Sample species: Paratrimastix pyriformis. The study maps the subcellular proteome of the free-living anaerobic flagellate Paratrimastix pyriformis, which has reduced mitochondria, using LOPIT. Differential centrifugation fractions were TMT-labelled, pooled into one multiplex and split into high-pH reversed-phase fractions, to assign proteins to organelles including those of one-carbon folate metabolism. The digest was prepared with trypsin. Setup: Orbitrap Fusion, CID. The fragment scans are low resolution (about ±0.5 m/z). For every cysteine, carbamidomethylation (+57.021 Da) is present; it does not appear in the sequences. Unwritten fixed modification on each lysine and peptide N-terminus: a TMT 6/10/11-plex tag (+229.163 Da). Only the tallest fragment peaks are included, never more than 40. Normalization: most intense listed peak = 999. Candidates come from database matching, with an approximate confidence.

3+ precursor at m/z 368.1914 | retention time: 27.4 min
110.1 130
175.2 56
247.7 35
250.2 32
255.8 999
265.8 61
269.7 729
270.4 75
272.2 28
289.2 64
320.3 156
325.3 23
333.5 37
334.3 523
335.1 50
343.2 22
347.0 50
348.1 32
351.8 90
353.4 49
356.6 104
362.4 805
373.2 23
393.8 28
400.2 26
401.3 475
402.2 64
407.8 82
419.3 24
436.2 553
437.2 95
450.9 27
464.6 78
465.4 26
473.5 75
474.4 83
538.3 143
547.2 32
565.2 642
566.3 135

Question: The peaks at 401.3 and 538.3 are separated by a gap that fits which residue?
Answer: The match is histidine (H): gap 137.0, residue mass 137.1.

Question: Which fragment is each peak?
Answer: 175.2 [y_1 +R]; 289.2 [y_2 +N]; 436.2 [y_3 +F]; 565.2 [y_4 +E]; 351.8 [y_5 2+ +H]; 401.3 [b_3 +GGG]; 538.3 [b_4 +H]; 269.7 [b_4 2+]; 334.3 [b_5 2+ +E]; 407.8 [b_6 2+ +F]; 373.2 [a_3]; 362.4 [p-H2O 3+]; 110.1 [Imm-H]; 402.2 [b_3 isotope]; 437.2 [y_3 isotope]; 566.3 [y_4 isotope]

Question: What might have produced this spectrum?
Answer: GGGHEFNR [almost certain, 99%]

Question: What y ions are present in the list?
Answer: y1, y2, y3, y4 and y5.

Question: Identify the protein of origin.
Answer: Serine/threonine-protein phosphatase (PAPYR_4335, A0ABQ8UQI0), residues 2062 to 2069; it is shared, with other genes numbering 1.

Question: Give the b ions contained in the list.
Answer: b3, b4, b5 and b6.